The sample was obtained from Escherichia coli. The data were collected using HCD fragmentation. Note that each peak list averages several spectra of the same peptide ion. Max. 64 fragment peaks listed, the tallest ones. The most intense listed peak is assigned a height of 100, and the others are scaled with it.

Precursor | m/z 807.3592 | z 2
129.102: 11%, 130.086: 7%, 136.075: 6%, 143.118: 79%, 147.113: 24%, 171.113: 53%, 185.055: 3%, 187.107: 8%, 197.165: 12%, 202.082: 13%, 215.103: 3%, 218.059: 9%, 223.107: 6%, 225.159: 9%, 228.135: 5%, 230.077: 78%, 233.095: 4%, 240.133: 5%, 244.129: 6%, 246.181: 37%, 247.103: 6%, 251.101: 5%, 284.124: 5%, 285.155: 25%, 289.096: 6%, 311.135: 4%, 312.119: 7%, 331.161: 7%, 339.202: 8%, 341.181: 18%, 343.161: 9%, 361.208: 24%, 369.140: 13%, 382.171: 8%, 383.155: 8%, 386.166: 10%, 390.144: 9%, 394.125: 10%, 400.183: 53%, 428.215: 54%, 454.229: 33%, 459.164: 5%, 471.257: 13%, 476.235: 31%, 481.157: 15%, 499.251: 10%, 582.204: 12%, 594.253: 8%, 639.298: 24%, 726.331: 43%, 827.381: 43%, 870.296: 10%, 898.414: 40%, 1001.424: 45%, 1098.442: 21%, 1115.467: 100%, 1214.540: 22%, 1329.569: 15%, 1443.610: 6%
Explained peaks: 726.331 is y6, 827.381 is y7, 898.414 is y8, 246.181 is y2, 476.235 is y4, 361.208 is y3, 147.113 is y1, 639.298 is y5, 481.157 is int(SYDD), 129.102 is y1-H2O, 394.125 is int(YDD), 343.161 is b3, 130.086 is y1-NH3, 136.075 is immonium Y, 228.135 is b2
Peptide: LNDVNC[+57.0215]ATSYDDVK, probability 0.99
Mods: carbamidomethylation on C6 | Share of listed intensity explained: 29% | Protein match: Respiratory nitrate reductase 1 alpha chain (narG, P09152) | Position in protein: 488-501 | Organism: Escherichia coli | Stretches of unproven order: L1-N2, V4-C6